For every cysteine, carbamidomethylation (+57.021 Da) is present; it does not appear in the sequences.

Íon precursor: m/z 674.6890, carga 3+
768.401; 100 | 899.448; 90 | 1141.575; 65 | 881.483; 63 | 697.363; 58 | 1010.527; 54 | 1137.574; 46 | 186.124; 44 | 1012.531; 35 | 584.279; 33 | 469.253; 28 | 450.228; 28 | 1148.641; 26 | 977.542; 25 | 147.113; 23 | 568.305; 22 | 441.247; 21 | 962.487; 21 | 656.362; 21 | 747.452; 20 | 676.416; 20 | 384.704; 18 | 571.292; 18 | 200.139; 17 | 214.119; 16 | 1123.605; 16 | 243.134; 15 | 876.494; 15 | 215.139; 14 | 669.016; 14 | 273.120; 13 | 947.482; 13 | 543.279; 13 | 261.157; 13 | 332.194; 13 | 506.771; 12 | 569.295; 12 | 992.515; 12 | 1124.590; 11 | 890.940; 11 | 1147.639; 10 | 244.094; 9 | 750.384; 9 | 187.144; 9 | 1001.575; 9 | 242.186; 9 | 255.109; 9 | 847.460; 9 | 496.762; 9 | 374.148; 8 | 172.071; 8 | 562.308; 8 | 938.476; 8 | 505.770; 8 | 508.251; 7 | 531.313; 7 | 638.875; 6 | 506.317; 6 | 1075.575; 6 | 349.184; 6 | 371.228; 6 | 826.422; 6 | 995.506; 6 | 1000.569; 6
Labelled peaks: y1 +K (147.11), y2 +N (261.16), y3 +A (332.19), y4 +H (469.25), y5 +D (584.28), y6 +L (697.36), y6(2+) (349.18), y7 +A (768.40), y7(2+) (384.70), y8 +I (881.48), y8(2+) (441.25), y9 +E (1010.53), y9(2+) (505.77), y10 +L (1123.61), y10(2+) (562.31), y15(2+) (826.42), y16(2+) +E (890.94), y17(2+) +L (947.48), b2 +KL (242.19), b3 +E (371.23), b5 +GD (543.28), b6 +I (656.36), b8 +NE (899.45), b8(2+) (450.23), b9 +L (1012.53), b9(2+) (506.77), b10 +E (1141.58), b10(2+) (571.29), b17(2+) (938.48), y7-H2O (750.38), y9-H2O (992.52), y9-H2O(2+) (496.76), b9-NH3 (995.51), prec-NH3(3+) (669.02), internal-LE-CO (215.14), internal-LE (243.13), internal-NE (244.09)
Sequences that fit:
- KLEGDINELEIALDHANK, probability 99%
PTMs: none
Molecular formula: C87H144N24O31
Error: +1.1 ppm
Protein's organism: Pristionchus pacificus

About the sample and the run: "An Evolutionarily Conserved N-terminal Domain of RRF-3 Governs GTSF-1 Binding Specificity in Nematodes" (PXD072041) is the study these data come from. Organisms in this study: Caenorhabditis briggsae and Pristionchus pacificus. The sample: material: whole animals (gravid adults); genotype: wild type; treatment: IgG control (rabbit IgG); time: adult; extract: immunoprecipitation. Digestion enzyme: trypsin. Acquisition: HCD on Q Exactive Plus.